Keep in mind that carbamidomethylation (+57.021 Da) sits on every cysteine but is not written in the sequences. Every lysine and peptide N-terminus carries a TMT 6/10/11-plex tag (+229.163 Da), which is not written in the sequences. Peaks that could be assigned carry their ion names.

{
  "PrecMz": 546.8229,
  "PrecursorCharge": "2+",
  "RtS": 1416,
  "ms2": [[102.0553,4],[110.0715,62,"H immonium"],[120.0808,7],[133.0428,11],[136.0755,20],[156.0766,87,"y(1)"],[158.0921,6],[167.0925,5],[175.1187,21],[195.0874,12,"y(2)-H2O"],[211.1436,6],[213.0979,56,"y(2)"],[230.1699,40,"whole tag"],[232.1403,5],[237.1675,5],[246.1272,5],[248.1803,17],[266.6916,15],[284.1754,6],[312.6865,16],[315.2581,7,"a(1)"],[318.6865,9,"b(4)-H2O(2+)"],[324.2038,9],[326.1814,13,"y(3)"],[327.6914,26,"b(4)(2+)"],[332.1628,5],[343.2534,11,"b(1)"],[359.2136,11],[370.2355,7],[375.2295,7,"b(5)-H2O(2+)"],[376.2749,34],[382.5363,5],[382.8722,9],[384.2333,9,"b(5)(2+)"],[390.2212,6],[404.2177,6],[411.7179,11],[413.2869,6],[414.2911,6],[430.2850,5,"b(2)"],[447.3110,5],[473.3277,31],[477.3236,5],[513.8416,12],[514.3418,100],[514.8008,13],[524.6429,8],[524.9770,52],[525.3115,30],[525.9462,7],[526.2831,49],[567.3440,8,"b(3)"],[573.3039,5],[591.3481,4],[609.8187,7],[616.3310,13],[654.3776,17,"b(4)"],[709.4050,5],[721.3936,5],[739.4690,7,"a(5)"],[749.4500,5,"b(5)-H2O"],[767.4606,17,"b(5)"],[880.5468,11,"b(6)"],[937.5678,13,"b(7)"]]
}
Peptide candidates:
#1 ISHSLLGH (0.99)
Elemental formula: C46[13C]4H82N13[15N]O13
Theoretical neutral mass: 1091.6290 Da
Bond coverage: 7 of 7
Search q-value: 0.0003
Measured neutral mass: 1091.631 Da
Cleavage: one end was not made by the enzyme
Order taken from the database: none

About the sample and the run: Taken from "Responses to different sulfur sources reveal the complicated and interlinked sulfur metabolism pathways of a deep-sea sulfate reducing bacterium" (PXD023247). Sample source (organism): Oceanidesulfovibrio marinus. Recorded for this sample: run type: fraction series; strain: CS1; material: cells. Proteins were subjected to digestion with trypsin. How were the spectra acquired? On Q Exactive Plus, using HCD.